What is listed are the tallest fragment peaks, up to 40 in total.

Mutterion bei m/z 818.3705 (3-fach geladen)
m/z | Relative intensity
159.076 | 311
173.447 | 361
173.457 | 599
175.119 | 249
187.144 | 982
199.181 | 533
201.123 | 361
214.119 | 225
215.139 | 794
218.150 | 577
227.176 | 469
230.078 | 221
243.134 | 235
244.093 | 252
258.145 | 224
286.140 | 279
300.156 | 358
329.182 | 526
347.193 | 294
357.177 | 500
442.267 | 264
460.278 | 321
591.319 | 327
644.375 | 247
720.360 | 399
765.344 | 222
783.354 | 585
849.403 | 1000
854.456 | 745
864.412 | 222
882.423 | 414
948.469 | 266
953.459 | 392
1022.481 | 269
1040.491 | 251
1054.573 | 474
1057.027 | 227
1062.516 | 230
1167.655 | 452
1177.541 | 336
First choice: [+57.0215]-ELGMSPSEVASMDNVEEMLEAK, medium, 70% or anything else, very low, 30%
Measured neutral mass: 2452.090 Da
Peak identities: 159.076 a1; 201.123 y2-NH3; 214.119 internal NV; 215.139 internal LE-CO; 218.150 y2; 230.078 internal DN; 243.134 internal LE; 258.145 internal VAS; 300.156 b2; 329.182 a3; 347.193 y3; 357.177 b3; 442.267 y4-H2O; 460.278 y4; 591.319 y5; 720.360 y6; 849.403 y7; 948.469 y8; 1062.516 y9; 1177.541 y10

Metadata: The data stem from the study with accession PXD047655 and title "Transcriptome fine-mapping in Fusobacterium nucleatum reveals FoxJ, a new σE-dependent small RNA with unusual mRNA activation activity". This one is from Fusobacterium nucleatum subsp. nucleatum ATCC 23726. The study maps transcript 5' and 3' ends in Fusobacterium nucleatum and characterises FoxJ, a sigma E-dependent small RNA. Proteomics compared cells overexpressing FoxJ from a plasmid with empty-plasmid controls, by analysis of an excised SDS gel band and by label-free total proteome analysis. Sample details: strain: ATCC 23726; material: cells; genome: NZ_CP028109.1. Protein cleavage by trypsin. Instrument used: Orbitrap Fusion. Fragmentation used: HCD.